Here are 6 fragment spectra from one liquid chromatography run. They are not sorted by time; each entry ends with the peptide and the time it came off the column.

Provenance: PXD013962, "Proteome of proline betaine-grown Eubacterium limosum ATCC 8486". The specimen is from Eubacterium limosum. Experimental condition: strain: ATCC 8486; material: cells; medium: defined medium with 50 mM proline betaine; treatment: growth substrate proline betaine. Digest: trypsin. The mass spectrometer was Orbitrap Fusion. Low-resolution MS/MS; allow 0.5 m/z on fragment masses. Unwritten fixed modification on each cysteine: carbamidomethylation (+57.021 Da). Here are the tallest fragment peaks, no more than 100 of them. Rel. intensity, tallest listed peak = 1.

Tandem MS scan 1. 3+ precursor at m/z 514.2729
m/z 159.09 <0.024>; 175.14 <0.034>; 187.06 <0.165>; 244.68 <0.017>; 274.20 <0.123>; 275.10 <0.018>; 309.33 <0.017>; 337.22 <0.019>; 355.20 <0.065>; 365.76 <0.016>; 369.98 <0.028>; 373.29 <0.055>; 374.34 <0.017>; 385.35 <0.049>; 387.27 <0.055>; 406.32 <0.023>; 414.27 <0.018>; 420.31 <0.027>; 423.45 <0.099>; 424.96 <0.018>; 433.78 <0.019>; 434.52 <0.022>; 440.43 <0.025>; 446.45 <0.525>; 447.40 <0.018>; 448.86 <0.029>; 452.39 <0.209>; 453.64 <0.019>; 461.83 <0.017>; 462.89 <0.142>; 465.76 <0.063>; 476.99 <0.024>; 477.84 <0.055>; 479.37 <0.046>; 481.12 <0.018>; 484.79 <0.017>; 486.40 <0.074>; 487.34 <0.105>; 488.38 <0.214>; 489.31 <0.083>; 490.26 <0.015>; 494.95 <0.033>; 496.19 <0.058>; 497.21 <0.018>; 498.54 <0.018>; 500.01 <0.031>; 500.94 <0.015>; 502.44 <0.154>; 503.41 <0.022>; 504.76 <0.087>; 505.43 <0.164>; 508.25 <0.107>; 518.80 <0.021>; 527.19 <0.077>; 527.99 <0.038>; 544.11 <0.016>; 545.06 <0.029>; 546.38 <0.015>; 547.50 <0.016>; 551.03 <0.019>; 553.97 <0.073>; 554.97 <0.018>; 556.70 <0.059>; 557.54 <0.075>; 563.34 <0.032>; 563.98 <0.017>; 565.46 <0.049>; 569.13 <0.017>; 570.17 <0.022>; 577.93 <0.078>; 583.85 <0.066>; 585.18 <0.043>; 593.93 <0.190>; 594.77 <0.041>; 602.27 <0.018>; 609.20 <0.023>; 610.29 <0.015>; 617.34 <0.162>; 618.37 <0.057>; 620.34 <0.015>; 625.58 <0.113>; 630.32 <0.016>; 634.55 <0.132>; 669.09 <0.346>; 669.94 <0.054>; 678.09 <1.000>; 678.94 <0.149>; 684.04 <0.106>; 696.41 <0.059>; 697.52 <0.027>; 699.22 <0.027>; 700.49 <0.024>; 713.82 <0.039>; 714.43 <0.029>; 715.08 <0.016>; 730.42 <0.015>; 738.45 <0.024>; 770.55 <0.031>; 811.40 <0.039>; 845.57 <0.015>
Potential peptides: {"GEPAPIMDIETIVR": "99%"}
Marked peaks:
  159.09 a2
  175.14 y1
  187.06 b2
  274.20 y2
  355.20 b4
  387.27 y3
  423.45 y7 2+
  462.89 b9 2+
  488.38 y4
  489.31 y4 M+1
  508.25 prec-H2O 3+
  593.93 y10 2+
  617.34 y5
  618.37 y5 M+1
  625.58 b12-H2O 2+
  634.55 b12 2+
  669.09 y12-H2O 2+
  678.09 y12 2+
  684.04 b13 2+
  696.41 b7
  697.52 b7 M+1
  811.40 b8
tR = 34.4 min

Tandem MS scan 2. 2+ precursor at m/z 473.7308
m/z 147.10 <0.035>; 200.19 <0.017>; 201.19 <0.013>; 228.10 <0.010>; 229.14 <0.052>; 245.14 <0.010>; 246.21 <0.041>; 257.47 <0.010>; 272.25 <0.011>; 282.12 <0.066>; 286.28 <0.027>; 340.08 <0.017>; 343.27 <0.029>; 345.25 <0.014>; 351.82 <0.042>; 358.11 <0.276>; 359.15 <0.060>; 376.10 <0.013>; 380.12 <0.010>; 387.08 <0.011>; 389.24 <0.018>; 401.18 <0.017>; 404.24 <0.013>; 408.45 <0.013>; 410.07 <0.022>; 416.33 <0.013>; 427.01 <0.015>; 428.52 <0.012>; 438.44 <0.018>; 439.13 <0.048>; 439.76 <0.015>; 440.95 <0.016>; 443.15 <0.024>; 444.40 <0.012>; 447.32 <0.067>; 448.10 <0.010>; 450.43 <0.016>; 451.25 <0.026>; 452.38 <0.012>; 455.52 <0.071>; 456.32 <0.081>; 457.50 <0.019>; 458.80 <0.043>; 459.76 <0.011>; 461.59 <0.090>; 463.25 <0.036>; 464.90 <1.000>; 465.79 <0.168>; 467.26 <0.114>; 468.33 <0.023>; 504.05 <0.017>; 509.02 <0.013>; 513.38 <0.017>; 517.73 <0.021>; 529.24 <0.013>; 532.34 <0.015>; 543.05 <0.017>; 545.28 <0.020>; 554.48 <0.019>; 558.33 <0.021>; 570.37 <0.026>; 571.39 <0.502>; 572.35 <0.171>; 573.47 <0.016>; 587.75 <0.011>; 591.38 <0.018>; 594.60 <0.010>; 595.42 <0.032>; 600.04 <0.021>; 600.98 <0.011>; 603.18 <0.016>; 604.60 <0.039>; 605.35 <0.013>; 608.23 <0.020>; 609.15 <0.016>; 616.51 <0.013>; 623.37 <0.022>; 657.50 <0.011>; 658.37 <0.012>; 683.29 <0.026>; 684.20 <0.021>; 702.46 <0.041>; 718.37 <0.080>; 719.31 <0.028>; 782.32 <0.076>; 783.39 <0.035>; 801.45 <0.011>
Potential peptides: {"EDMPDLVK": "95%"}
Marked peaks:
  147.10 y1
  246.21 y2
  286.28 y5 2+
  351.82 y6 2+
  358.11 b3-H2O
  359.15 b3-H2O M+1
  456.32 y4-H2O
  457.50 y4-H2O M+1
  464.90 prec-H2O 2+
  571.39 y5
  572.35 y5 M+1
  683.29 b6-H2O
  702.46 y6
  782.32 b7-H2O
  783.39 b7-H2O M+1
tR = 24.1 min

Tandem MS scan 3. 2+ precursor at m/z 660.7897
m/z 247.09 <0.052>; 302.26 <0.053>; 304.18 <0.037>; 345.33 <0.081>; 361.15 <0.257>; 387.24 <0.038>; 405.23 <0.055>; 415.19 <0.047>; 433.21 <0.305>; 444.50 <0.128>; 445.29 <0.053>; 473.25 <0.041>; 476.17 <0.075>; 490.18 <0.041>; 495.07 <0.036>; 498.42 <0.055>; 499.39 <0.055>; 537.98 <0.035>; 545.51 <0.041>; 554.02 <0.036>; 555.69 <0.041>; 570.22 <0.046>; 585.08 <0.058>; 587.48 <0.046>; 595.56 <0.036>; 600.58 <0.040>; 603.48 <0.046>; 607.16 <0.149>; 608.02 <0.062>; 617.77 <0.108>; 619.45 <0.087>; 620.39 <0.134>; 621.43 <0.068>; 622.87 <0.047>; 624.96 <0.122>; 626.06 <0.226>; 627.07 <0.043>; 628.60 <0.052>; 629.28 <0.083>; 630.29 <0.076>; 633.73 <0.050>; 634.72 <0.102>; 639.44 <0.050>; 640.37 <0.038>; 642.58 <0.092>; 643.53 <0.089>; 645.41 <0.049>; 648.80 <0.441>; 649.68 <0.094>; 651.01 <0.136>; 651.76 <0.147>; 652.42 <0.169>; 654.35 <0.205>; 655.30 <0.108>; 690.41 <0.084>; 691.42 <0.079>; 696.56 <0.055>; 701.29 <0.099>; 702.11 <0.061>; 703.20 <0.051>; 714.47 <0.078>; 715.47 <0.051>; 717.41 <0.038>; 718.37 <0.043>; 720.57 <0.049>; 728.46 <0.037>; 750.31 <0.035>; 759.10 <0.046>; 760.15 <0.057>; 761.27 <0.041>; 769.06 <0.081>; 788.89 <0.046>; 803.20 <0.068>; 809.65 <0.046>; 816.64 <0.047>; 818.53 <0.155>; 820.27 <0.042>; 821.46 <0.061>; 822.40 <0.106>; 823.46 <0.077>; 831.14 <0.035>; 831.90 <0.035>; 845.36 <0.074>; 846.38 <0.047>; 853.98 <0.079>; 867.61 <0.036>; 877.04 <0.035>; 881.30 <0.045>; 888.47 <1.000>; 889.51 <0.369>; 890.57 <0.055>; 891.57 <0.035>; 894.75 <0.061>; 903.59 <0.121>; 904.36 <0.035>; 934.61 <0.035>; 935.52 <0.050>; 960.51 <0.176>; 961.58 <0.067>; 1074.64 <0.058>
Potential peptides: {"MDGEPALMDWR": "99%"}
Marked peaks:
  247.09 b2
  304.18 b3
  361.15 y2
  405.23 a4
  415.19 b4-H2O
  433.21 b4
  476.17 y3
  607.16 y4
  608.02 y4 M+1
  651.76 prec-H2O 2+
  714.47 b7
  845.36 b8
  846.38 b8 M+1
  888.47 y7
  889.51 y7 M+1
  960.51 b9
  961.58 b9 M+1
  1074.64 y9
tR = 31.3 min

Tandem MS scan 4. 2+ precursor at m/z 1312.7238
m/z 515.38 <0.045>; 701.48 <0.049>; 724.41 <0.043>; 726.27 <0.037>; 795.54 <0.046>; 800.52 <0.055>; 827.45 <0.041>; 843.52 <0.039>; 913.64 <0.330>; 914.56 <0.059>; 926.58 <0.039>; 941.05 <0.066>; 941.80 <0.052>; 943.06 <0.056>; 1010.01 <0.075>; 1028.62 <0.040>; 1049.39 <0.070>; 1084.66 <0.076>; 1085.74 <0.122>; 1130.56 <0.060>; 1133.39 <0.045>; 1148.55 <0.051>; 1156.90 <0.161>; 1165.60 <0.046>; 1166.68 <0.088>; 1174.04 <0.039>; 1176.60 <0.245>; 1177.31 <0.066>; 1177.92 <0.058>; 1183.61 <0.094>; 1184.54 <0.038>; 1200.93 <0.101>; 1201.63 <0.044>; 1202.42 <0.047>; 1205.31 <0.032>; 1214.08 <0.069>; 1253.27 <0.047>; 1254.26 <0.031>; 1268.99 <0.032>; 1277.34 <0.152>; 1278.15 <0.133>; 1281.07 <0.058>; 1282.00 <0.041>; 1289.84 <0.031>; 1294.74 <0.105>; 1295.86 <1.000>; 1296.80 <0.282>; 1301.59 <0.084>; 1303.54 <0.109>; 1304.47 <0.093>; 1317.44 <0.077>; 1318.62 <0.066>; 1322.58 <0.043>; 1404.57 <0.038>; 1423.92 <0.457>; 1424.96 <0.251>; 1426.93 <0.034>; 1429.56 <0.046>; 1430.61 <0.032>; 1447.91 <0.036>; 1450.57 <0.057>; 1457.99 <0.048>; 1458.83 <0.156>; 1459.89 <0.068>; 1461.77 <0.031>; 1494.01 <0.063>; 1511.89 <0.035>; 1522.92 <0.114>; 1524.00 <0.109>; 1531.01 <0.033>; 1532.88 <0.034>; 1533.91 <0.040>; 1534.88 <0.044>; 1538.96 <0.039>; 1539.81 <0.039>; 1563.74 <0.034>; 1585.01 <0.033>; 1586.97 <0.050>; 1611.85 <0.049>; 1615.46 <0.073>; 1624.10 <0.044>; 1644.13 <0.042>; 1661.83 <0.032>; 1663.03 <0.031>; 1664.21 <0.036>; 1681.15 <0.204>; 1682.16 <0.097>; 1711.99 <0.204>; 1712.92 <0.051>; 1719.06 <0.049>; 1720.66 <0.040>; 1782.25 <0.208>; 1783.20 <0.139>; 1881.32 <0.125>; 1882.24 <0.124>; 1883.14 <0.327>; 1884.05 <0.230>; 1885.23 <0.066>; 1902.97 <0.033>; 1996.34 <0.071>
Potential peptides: {"VVNSQTDVTGTVKPLGDLVWAGVLR": "99%"}
Marked peaks:
  515.38 y5
  701.48 y6
  800.52 y7
  843.52 b8
  913.64 y8
  914.56 y8 M+1
  926.58 b9-H2O
  1028.62 y9
  1084.66 b11-H2O
  1085.74 y10
  1156.90 y22 2+
  1183.61 b12-H2O
  1184.54 b12-H2O M+1
  1201.63 b12
  1295.86 y12
  1296.80 y12 M+1
  1423.92 y13
  1424.96 y13 M+1
  1426.93 b14
  1511.89 a15
  1522.92 y14 or b15-NH3
  1624.10 y15
  1681.15 y16
  1682.16 y16 M+1
  1711.99 b17
  1712.92 b17 M+1
  1782.25 y17
  1783.20 y17 M+1
  1881.32 y18
  1882.24 y18 M+1
  1996.34 y19
tR = 35.4 min

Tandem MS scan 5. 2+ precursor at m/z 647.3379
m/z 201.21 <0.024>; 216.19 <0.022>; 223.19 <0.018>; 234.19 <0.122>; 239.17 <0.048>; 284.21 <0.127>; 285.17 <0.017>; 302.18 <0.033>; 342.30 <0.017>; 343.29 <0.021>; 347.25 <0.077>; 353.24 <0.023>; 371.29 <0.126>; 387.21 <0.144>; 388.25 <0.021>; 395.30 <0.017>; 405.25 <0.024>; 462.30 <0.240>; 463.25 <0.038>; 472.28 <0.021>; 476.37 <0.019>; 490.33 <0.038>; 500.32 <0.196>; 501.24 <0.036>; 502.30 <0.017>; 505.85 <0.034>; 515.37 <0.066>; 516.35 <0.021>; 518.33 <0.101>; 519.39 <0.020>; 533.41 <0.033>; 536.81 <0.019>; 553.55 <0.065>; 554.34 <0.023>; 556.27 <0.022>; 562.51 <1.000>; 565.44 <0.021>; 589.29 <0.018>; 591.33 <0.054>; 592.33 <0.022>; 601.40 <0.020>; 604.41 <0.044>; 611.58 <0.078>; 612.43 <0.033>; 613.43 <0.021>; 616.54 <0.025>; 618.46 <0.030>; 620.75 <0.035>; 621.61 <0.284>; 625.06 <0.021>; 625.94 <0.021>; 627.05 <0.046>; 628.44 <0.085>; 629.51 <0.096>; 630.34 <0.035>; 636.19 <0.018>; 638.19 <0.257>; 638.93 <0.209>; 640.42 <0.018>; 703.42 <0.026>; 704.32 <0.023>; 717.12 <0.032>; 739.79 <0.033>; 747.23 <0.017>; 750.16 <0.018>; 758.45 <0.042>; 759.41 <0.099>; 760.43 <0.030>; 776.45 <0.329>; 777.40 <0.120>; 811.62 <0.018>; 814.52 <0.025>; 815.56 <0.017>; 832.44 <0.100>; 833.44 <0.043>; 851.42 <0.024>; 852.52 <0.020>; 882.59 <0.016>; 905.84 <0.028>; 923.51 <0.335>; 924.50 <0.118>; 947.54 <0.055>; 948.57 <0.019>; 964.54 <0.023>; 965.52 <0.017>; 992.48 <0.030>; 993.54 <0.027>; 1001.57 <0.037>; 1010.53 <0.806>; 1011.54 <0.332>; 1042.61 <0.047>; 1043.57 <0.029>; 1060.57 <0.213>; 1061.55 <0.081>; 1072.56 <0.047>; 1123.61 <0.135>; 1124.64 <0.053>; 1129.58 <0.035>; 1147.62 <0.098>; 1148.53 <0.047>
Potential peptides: {"GIISFQGEDISK": "99%"}
Marked peaks:
  216.19 y2-H2O
  234.19 y2
  284.21 b3
  343.29 a4
  347.25 y3
  353.24 b4-H2O
  371.29 b4
  462.30 y4
  463.25 y4 M+1
  490.33 a5
  500.32 b5-H2O
  501.24 b5-H2O M+1
  518.33 b5
  519.39 b5 M+1
  562.51 y10 2+
  591.33 y5
  592.33 y5 M+1
  628.44 b6-H2O
  638.19 prec-H2O 2+
  703.42 b7
  758.45 y7-H2O
  759.41 y7-NH3
  760.43 y7-NH3 M+1
  776.45 y7
  777.40 y7 M+1
  814.52 b8-H2O
  832.44 b8
  833.44 b8 M+1
  923.51 y8
  924.50 y8 M+1
  947.54 b9
  948.57 b9 M+1
  992.48 y9-H2O
  1010.53 y9
  1011.54 y9 M+1
  1042.61 b10-H2O
  1060.57 b10
  1061.55 b10 M+1
  1123.61 y10
  1124.64 y10 M+1
  1129.58 b11-H2O
  1147.62 b11
  1148.53 b11 M+1
tR = 27.8 min

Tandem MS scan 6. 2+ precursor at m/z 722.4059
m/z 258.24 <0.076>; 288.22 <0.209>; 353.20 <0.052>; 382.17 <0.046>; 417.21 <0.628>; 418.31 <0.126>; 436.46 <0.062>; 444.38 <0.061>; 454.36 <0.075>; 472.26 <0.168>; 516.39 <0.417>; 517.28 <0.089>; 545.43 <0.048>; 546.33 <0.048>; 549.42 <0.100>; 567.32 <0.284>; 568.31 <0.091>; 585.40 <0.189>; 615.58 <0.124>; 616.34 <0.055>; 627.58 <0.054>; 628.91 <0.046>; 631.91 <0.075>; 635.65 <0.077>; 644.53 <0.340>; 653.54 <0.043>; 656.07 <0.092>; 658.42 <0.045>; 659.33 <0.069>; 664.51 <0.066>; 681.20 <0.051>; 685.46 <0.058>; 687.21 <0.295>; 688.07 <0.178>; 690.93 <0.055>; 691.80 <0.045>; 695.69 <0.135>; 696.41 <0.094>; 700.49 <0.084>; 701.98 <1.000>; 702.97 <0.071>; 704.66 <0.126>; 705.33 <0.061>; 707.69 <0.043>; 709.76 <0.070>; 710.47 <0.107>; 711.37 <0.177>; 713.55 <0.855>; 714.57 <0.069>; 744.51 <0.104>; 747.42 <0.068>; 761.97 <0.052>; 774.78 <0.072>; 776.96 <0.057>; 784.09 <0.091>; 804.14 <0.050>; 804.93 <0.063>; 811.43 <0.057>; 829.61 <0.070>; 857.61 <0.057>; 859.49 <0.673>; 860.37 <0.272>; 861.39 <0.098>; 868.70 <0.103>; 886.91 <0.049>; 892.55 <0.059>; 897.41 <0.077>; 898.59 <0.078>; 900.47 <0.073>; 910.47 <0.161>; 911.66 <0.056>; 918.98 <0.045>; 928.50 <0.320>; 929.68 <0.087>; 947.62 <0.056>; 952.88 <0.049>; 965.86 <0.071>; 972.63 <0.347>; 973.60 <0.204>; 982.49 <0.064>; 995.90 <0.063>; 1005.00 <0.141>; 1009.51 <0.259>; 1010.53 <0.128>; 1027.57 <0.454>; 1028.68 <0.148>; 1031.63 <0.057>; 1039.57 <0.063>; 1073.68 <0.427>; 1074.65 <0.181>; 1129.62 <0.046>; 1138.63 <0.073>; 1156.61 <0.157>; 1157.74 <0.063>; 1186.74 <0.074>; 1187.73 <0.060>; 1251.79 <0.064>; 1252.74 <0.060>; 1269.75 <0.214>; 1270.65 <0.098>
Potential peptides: {"GVTLTIDEVVELR": "99%"}
Marked peaks:
  258.24 b3
  288.22 y2
  353.20 b4-H2O
  417.21 y3
  418.31 y3 M+1
  444.38 a5
  454.36 b5-H2O
  472.26 b5
  516.39 y4
  517.28 y4 M+1
  567.32 b6-H2O
  568.31 b6-H2O M+1
  585.40 b6
  644.53 y11 2+
  700.49 b7
  713.55 prec-H2O 2+
  744.51 y6
  811.43 b8-H2O
  859.49 y7
  860.37 y7 M+1
  910.47 b9-H2O
  911.66 b9-H2O M+1
  928.50 b9
  929.68 b9 M+1
  972.63 y8
  973.60 y8 M+1
  1009.51 b10-H2O
  1010.53 b10-H2O M+1
  1027.57 b10
  1028.68 b10 M+1
  1073.68 y9
  1074.65 y9 M+1
  1138.63 b11-H2O
  1156.61 b11
  1157.74 b11 M+1
  1186.74 y10
  1187.73 y10 M+1
  1251.79 b12-H2O
  1252.74 b12-H2O M+1
  1269.75 b12
  1270.65 b12 M+1
tR = 34.6 min